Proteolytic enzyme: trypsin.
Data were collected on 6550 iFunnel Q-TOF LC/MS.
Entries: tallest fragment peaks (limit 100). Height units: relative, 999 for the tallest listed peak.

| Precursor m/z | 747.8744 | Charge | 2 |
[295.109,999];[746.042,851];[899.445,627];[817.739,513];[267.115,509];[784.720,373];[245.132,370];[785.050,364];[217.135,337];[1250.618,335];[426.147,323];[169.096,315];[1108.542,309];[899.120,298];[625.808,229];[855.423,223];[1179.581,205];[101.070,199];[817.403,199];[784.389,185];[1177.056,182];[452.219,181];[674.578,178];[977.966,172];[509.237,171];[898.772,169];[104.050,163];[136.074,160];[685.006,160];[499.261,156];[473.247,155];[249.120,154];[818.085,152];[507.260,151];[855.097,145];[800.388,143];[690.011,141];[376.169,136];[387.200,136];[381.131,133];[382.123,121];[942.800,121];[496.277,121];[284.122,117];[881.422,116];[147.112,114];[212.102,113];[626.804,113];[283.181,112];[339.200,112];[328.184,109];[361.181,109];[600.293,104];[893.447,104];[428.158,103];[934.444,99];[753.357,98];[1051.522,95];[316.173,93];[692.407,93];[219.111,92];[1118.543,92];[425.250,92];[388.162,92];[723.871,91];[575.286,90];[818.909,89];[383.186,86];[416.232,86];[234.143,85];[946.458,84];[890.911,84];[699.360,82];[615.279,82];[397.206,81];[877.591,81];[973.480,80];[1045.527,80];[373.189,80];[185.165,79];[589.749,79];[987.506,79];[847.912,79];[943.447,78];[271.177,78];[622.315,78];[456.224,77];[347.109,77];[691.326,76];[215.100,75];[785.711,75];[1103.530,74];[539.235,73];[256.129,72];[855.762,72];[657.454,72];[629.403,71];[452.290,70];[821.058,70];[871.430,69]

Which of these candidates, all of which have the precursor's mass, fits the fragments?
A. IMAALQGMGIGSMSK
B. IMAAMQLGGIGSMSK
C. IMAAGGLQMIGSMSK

IMAAGGLQMIGSMSK, option C. In terms of matched b and y ions, the counts are 13 for A, 13 for B and 16 for C.

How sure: 99%
Assignments: 147.112: y1, 234.143: y2, 452.219: y4, 509.237: y5, 622.315: y6, 753.357: y7, 881.422: y8, 1051.522: y10, 1108.542: y11, 1179.581: y12, 1250.618: y13, 625.808: y13^2, 691.326: y14^2, 245.132: b2, 316.173: b3, 387.200: b4, 855.423: b9-18, 217.135: a2, 373.189: LQM internal, 101.070: imm. Q, 104.050: imm. M